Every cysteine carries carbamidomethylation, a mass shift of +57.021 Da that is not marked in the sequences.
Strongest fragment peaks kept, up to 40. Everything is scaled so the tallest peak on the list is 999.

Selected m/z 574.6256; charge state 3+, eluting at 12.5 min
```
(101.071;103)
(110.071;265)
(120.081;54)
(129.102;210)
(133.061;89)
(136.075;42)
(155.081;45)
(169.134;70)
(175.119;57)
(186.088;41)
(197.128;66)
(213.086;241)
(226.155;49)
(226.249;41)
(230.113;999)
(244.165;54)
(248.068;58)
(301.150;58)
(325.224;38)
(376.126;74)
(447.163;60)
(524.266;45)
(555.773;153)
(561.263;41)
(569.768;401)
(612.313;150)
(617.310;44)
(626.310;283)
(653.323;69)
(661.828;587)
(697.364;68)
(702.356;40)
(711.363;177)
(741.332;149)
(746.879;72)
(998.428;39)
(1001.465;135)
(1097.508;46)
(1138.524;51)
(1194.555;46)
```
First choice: KPVTEAQSCHLAVAPN
Reliability: secure, 99%
PTMs: only the fixed ones | Chemical formula: C73H120N22O24S | Calculated monoisotopic mass: 1720.8567 Da | Order not fixed by the main ion series: K1-P2, T4-C9
Matched peaks: {"imm Q": 101.071, "imm H": 110.071, "y1": 133.061, "internal-PV-CO": 169.134, "internal-PV": 197.128, "y2-NH3": 213.086, "b2": 226.155, "y2": 230.113, "internal-SC": 248.068, "y3": 301.150, "b3": 325.224, "internal-QSC": 376.126, "internal-AQSC": 447.163, "b10++": 569.768, "b11-H2O++": 617.310, "b11++": 626.310, "b12++": 661.828, "b13-H2O++": 702.356, "b13++": 711.363, "b14++": 746.879, "b9": 1001.465, "b10": 1138.524}

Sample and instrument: The proteins had been digested by trypsin. Recorded on Orbitrap Exploris 480.